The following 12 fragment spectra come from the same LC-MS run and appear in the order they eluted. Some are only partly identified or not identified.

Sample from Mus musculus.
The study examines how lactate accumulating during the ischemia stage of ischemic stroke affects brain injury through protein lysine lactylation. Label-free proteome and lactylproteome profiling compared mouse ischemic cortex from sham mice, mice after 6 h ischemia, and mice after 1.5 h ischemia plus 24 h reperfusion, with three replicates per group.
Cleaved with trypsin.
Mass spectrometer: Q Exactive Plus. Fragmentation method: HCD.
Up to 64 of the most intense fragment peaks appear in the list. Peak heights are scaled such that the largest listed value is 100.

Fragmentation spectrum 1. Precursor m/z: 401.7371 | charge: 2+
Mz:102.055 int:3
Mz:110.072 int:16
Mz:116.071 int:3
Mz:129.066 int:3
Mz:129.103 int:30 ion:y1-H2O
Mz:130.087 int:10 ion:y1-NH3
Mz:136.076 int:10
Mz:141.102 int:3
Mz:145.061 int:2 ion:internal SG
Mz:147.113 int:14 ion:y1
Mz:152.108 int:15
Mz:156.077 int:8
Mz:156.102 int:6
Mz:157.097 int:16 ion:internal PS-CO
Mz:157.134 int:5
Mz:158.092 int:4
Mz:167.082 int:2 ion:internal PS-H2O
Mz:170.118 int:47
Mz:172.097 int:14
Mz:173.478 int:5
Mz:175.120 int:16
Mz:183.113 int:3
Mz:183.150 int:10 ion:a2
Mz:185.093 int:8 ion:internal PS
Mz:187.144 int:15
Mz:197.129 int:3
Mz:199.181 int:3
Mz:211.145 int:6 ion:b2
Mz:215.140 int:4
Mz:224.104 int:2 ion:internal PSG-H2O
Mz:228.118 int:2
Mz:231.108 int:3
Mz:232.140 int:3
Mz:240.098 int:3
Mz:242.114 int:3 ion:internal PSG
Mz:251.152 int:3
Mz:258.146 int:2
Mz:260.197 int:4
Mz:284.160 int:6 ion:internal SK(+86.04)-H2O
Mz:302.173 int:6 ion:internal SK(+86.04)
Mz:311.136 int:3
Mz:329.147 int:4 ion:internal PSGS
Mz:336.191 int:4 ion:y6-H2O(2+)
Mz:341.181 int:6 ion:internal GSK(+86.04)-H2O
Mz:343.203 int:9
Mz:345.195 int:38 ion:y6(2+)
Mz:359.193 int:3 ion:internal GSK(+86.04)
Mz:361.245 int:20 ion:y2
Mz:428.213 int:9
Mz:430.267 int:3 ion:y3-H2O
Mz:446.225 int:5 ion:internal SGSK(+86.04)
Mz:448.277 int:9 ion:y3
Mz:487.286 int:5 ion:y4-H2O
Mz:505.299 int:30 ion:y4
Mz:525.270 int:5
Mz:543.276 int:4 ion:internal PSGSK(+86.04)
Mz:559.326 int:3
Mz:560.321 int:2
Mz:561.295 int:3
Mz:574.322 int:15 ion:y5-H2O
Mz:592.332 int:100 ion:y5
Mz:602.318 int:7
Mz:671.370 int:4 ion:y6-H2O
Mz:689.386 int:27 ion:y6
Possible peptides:
  LPSGSK(+86.04)K 90%

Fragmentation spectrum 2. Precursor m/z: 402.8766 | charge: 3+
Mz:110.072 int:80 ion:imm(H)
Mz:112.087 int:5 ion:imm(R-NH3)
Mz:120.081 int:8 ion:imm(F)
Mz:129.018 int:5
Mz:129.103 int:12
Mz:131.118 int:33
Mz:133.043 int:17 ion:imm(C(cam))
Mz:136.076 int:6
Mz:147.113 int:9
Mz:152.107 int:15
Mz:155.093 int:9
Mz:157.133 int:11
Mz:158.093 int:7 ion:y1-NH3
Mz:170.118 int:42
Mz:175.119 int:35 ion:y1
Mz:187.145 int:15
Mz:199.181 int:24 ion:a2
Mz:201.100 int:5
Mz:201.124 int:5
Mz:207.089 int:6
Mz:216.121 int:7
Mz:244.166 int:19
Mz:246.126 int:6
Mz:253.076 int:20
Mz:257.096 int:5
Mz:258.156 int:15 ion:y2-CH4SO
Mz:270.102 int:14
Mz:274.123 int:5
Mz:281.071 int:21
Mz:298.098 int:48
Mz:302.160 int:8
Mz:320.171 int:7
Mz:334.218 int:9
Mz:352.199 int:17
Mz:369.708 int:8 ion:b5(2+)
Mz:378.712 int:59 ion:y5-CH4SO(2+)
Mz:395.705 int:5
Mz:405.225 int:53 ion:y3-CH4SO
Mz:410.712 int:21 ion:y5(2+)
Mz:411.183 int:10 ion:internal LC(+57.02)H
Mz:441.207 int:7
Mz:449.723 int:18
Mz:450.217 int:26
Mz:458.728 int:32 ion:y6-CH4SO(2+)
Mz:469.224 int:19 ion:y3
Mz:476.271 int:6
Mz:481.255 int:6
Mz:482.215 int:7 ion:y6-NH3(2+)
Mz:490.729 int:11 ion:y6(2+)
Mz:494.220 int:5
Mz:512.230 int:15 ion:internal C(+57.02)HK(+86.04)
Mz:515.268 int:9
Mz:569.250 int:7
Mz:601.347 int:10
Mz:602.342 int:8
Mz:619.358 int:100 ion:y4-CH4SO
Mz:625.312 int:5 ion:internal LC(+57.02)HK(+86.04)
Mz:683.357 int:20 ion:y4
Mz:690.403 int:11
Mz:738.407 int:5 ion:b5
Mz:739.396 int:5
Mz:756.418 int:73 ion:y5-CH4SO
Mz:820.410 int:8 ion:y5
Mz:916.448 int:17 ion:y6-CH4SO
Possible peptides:
  ILC(+57.02)HK(+86.04)FM(+15.99)R 90%

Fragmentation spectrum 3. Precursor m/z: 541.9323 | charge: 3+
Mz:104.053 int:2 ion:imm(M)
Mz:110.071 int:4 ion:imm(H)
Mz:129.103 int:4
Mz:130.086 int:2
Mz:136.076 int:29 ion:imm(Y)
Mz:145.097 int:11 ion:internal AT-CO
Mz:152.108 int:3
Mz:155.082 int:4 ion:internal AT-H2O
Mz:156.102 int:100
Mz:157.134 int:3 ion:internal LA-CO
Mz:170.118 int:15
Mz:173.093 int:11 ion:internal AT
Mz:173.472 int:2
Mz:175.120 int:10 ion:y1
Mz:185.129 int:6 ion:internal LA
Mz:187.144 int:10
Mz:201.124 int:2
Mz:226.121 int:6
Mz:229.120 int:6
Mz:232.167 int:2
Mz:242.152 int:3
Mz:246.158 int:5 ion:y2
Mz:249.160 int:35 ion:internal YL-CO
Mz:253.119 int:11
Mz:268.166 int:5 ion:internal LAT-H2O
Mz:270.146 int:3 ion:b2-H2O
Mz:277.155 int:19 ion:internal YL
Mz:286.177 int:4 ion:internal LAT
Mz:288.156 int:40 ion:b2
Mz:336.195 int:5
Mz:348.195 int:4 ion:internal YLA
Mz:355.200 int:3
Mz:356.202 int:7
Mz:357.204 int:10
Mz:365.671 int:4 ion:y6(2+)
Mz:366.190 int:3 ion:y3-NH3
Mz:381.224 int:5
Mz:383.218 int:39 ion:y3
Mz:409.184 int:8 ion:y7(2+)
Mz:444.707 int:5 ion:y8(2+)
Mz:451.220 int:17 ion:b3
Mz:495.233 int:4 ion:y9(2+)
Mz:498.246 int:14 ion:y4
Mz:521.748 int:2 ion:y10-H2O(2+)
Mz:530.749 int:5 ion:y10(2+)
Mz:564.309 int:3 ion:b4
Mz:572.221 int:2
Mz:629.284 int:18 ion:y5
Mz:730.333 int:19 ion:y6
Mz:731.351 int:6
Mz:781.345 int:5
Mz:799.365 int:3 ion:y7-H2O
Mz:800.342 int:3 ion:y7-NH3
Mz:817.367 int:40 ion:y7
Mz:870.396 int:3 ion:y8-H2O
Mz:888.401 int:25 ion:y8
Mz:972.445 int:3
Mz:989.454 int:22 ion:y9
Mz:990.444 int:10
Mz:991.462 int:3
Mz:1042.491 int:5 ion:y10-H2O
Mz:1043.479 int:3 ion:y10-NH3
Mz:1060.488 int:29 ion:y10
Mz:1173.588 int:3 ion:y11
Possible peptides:
  SK(+72.02)YLATASTMDHAR 90%

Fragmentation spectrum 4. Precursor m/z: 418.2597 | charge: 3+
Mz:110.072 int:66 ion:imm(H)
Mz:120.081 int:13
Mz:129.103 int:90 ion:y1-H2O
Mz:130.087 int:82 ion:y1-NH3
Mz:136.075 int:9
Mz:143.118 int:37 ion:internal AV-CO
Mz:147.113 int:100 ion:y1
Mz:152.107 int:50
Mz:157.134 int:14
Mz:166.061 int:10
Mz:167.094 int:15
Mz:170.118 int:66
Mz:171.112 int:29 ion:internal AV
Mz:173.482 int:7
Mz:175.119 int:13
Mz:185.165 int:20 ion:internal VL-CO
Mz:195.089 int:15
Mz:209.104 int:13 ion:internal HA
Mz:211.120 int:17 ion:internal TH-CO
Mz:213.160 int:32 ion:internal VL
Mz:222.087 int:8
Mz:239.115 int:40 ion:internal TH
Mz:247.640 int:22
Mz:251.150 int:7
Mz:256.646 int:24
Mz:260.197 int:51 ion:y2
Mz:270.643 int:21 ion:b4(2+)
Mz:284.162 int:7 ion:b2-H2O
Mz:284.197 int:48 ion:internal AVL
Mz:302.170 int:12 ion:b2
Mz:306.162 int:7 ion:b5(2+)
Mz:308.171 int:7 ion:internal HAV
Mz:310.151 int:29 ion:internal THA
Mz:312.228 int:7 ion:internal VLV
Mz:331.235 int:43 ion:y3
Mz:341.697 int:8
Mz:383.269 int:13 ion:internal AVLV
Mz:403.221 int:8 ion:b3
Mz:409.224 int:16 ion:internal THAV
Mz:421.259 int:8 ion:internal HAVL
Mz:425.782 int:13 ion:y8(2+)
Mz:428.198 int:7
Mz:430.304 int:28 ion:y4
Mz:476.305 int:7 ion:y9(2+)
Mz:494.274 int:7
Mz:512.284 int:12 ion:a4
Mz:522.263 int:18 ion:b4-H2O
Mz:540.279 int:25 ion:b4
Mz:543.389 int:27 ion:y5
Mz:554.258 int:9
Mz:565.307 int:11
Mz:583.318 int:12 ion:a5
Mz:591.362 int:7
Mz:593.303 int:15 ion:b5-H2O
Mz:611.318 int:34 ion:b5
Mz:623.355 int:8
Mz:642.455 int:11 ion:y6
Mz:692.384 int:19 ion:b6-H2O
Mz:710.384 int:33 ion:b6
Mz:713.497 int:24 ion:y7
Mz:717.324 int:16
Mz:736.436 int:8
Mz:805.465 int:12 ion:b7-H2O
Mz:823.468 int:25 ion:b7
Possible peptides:
  SK(+86.04)THAVLVALK 80%

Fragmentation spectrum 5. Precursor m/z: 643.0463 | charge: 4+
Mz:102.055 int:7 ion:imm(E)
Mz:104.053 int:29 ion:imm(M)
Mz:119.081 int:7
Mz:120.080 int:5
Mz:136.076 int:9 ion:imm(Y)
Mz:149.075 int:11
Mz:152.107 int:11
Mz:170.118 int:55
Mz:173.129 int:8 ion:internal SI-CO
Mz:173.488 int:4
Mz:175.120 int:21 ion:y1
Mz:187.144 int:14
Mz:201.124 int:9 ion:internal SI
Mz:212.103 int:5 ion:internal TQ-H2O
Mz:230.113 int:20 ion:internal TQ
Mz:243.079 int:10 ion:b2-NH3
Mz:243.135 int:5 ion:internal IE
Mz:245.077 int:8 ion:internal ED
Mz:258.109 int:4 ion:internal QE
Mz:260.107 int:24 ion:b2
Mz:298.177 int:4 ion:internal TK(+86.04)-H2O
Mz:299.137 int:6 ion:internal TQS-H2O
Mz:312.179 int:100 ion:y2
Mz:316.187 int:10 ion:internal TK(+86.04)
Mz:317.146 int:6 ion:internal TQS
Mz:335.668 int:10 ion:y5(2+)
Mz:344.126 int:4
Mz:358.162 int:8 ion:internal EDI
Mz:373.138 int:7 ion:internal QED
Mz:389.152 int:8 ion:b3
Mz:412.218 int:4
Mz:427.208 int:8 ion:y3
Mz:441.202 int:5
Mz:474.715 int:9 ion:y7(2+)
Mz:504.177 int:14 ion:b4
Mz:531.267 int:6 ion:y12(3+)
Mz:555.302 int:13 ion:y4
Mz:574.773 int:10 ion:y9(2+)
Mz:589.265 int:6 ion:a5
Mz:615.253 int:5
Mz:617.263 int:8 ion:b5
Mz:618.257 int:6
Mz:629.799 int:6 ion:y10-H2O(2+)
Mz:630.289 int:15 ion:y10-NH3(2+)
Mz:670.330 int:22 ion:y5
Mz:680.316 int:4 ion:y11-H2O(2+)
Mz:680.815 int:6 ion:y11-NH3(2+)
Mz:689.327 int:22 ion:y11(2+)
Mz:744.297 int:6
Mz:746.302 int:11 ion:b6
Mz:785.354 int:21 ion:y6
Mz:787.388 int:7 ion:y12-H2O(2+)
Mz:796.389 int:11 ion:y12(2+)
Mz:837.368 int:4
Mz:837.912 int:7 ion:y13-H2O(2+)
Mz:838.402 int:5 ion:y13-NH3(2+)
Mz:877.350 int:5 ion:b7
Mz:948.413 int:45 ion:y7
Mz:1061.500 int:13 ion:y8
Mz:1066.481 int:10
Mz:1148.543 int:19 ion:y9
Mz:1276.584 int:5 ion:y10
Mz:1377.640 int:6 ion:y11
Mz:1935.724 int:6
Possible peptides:
  MQEDIEMTK(+86.04)TQSIYDDKN(+0.98)HR 40%

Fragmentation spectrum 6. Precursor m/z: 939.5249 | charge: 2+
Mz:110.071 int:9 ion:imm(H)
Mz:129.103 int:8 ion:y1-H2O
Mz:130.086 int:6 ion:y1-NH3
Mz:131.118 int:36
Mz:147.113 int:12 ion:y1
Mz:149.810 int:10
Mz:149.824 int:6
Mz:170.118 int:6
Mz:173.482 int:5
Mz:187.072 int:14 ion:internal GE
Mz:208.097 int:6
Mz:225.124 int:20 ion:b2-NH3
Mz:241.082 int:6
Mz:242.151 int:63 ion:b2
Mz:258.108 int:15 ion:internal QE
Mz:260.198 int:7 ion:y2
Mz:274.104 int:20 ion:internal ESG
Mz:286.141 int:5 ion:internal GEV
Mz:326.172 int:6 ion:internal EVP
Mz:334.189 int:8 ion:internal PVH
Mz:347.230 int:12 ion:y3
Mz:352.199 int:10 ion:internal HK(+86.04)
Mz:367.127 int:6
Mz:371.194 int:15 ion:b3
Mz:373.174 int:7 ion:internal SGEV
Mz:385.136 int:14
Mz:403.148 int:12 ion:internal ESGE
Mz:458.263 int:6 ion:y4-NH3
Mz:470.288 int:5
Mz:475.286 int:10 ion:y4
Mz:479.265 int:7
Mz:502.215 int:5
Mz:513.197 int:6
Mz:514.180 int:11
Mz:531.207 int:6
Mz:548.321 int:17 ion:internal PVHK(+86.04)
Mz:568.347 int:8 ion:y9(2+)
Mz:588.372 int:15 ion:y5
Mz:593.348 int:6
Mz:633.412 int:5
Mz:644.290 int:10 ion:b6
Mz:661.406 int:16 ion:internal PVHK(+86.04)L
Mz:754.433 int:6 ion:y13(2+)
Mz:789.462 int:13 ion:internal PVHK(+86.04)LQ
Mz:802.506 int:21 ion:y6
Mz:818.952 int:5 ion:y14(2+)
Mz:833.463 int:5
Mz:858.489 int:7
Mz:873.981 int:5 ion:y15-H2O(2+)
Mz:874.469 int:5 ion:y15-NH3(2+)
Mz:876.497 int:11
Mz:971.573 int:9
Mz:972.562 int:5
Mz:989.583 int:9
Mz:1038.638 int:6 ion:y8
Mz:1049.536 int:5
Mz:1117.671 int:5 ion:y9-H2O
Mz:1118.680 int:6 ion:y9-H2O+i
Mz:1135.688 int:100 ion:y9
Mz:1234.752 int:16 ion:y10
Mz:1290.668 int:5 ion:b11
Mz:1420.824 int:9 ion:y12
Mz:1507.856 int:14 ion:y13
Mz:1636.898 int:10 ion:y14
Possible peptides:
  LQESGEVPVHK(+86.04)LQSLK 90%

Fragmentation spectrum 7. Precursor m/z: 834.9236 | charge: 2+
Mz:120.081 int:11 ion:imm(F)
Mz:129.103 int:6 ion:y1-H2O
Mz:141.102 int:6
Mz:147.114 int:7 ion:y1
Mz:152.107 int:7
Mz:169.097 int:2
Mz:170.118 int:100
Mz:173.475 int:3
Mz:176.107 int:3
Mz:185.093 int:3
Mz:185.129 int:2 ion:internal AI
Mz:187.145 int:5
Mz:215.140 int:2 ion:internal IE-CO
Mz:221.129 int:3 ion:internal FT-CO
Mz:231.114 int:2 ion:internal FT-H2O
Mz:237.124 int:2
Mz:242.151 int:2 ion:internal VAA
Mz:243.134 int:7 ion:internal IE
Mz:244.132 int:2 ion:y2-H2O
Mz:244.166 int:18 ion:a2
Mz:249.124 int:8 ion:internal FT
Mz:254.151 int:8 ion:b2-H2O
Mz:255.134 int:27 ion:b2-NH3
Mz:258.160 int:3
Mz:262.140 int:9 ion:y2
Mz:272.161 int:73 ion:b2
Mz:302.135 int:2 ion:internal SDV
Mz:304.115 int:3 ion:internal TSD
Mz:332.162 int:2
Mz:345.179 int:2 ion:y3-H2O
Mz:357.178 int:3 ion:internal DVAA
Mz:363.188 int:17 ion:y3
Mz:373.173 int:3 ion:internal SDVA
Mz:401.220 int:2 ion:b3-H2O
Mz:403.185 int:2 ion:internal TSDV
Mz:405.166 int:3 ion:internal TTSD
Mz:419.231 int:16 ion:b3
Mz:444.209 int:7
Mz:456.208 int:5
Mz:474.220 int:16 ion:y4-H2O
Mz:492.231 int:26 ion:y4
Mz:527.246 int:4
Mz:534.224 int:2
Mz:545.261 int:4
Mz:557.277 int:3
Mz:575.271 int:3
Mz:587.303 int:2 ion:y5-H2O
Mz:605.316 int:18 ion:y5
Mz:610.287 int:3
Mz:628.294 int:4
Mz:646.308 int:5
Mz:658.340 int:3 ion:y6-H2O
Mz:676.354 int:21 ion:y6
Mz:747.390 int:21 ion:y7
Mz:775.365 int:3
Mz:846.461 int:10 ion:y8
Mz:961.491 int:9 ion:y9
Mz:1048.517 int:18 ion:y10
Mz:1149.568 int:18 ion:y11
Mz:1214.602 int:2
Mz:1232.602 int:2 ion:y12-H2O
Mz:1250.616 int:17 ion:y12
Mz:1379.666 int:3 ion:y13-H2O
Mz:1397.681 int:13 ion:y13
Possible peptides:
  GK(+86.04)FTTSDVAAIETDK 90%

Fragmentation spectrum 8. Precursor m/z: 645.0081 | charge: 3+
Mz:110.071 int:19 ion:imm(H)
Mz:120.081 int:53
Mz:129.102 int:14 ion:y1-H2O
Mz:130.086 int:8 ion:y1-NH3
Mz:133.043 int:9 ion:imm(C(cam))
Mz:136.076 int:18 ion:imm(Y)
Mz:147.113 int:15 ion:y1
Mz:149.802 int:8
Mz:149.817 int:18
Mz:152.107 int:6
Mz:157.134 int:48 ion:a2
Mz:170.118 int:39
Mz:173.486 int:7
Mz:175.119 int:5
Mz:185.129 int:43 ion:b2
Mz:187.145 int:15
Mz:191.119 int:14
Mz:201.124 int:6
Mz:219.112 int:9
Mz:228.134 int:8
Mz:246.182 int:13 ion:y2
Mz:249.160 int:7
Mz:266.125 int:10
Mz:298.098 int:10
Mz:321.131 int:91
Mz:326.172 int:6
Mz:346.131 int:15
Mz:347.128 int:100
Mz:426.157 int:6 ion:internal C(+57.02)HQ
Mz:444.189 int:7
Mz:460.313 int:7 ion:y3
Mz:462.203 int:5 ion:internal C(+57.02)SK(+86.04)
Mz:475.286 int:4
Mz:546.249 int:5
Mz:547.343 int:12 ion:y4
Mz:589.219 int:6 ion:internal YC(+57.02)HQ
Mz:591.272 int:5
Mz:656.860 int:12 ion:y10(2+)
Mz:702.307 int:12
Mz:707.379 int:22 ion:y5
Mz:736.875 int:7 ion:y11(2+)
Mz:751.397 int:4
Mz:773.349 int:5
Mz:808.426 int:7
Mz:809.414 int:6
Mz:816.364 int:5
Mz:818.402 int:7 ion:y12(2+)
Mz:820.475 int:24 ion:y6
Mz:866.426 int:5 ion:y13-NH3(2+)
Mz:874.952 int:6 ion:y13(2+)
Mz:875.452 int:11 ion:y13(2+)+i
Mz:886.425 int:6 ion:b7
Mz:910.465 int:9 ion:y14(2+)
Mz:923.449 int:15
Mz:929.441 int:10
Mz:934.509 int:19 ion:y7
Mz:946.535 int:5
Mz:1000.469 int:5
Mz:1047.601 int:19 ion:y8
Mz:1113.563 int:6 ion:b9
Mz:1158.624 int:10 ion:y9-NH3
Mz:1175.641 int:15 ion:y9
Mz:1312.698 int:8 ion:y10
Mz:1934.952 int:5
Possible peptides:
  IALYC(+57.02)HQLNIC(+57.02)SK(+86.04)VK 90%

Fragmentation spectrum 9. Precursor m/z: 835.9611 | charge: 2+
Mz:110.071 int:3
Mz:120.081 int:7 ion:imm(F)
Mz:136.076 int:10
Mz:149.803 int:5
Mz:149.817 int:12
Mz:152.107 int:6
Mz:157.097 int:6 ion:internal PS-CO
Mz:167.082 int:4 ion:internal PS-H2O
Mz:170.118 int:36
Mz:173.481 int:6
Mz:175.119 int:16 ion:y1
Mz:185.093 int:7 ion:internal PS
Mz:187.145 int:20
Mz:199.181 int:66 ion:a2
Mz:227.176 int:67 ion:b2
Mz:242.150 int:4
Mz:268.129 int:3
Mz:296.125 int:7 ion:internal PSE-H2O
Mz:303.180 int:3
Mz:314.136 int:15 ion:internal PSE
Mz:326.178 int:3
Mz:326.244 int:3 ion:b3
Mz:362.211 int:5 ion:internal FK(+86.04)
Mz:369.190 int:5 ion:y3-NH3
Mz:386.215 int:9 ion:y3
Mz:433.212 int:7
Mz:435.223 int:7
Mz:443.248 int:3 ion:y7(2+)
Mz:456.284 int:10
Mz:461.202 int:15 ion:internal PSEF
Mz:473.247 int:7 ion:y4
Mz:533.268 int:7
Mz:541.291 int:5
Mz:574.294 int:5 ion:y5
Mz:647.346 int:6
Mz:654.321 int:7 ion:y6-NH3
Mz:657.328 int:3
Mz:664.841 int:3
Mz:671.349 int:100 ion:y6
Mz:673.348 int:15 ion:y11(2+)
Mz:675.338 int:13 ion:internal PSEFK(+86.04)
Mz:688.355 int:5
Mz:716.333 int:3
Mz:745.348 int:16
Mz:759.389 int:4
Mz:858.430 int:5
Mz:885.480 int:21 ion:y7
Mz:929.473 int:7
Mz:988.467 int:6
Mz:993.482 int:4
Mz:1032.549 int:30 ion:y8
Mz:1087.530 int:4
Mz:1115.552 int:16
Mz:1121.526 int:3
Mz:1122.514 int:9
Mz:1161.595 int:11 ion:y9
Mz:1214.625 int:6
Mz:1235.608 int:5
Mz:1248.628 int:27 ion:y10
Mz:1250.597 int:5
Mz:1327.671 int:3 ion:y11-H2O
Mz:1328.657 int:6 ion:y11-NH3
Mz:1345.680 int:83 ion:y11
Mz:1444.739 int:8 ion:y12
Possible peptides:
  LIVPSEFK(+86.04)PTSPNR 90%

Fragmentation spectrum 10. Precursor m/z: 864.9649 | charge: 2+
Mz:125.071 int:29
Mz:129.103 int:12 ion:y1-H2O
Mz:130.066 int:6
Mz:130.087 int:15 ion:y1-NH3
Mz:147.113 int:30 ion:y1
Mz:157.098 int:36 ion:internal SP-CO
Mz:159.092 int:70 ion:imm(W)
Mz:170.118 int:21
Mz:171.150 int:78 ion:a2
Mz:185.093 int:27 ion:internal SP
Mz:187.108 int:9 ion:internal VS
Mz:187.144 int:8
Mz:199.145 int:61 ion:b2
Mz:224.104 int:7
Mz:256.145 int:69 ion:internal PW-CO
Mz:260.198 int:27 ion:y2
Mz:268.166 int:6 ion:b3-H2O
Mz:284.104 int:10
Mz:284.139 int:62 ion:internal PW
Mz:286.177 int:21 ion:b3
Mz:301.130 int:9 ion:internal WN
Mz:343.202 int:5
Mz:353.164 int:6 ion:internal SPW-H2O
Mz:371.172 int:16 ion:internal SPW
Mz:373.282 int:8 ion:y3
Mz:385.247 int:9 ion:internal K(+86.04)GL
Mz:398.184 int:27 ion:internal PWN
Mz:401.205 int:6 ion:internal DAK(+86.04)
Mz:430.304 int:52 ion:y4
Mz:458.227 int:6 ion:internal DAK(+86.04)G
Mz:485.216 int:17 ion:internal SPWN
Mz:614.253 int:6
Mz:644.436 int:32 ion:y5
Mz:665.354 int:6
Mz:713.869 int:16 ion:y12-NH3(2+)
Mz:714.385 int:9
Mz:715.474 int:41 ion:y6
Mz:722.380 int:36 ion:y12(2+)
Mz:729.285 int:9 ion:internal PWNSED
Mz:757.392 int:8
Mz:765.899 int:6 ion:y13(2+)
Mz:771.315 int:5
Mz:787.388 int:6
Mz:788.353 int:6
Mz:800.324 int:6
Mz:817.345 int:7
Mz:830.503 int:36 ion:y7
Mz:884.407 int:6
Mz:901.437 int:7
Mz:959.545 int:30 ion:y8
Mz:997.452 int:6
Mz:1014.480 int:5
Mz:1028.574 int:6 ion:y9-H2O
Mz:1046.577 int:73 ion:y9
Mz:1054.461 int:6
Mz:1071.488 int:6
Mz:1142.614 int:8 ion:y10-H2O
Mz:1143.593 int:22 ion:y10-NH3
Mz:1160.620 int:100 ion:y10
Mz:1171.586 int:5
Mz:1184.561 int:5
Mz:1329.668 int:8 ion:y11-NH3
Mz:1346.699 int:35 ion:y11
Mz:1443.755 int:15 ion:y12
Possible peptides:
  VVSPWNSEDAK(+86.04)GLIK 90%

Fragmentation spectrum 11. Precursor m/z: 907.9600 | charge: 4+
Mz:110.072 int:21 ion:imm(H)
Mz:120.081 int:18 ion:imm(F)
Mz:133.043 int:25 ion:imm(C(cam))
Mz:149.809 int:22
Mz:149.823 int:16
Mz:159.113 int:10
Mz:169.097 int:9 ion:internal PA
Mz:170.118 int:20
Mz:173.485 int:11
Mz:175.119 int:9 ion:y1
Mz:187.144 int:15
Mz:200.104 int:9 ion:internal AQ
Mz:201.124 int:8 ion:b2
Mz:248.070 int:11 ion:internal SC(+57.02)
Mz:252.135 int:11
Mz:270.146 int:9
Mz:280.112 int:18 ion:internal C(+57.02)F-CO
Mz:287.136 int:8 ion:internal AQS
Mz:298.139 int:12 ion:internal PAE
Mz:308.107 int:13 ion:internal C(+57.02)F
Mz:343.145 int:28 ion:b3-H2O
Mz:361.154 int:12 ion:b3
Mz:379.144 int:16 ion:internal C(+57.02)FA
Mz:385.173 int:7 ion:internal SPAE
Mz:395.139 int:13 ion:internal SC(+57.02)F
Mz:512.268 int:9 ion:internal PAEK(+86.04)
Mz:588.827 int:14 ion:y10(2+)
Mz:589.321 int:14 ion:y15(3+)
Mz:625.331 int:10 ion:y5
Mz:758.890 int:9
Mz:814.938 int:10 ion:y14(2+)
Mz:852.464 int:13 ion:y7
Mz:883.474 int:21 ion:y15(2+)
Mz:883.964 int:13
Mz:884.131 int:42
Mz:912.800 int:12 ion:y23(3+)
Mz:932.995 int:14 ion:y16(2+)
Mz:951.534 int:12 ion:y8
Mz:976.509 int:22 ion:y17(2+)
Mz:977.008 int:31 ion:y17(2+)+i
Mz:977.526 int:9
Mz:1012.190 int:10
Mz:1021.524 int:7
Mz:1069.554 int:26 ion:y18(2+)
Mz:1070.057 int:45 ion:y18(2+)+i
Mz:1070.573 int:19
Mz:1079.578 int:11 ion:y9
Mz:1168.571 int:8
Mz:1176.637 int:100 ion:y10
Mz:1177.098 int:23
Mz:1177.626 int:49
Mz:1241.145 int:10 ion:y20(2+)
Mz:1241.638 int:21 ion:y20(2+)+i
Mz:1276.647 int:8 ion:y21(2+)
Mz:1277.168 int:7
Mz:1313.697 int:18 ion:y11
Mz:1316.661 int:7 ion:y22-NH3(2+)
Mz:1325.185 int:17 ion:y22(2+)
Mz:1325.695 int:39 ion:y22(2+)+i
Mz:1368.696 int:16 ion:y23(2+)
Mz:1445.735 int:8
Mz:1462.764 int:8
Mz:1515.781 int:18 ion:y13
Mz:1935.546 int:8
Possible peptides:
  LSC(+57.02)FAQSVSPAEK(+86.04)WSVHIAMHPQVNIYSVTR 85%

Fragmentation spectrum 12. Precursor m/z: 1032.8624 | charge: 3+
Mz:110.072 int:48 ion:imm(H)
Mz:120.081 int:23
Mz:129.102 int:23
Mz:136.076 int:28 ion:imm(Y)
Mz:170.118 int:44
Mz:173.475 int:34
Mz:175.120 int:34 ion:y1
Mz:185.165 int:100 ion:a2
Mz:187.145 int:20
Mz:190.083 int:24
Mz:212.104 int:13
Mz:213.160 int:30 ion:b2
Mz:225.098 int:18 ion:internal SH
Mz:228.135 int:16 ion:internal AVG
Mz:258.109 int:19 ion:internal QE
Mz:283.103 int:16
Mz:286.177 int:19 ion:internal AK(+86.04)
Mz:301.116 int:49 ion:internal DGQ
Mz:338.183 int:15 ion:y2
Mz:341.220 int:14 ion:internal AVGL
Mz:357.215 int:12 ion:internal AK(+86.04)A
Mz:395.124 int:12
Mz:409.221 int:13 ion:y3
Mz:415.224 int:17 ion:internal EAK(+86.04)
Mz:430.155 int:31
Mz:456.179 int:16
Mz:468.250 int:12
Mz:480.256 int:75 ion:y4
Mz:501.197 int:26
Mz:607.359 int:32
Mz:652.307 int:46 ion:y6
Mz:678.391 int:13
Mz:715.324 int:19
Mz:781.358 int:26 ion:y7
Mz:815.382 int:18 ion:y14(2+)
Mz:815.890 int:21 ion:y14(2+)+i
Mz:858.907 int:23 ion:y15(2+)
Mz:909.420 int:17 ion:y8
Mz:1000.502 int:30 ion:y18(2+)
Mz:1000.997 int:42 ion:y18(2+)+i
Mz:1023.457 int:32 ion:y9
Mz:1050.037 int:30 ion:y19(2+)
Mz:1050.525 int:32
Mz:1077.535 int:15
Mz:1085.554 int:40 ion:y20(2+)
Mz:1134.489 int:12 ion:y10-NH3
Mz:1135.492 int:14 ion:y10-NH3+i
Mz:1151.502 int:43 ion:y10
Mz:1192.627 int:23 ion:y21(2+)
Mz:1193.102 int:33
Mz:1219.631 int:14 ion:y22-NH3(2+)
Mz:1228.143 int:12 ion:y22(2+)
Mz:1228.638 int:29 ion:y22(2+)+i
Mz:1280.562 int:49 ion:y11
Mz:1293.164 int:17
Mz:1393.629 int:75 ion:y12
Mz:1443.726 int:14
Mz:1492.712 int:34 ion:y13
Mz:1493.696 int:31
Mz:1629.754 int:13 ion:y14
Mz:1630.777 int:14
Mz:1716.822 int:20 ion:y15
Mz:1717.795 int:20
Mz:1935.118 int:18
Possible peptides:
  VLDGQEAK(+86.04)AVGLISHVLEQNQEGDAAYR 90%